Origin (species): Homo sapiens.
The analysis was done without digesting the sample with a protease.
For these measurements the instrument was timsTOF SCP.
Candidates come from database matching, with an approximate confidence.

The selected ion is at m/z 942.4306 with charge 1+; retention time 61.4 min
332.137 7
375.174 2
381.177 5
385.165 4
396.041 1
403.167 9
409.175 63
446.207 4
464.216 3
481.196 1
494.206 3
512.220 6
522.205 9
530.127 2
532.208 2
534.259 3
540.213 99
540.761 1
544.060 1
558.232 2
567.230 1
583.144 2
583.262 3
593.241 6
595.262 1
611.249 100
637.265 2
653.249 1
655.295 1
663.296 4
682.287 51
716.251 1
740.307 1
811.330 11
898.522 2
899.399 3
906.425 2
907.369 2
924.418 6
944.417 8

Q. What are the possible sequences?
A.
  [Gln->pyro-Glu]-QPAEMAAEL, 99%

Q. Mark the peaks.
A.
381.18  a4
403.17  AEMA internal
409.18  b4
512.22  a5
522.21  b5-H2O
534.26  y5
540.21  b5
583.26  a6
593.24  b6-H2O
611.25  b6
663.30  y6
682.29  b7
811.33  b8
924.42  precursor-H2O

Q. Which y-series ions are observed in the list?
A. y5 and y6.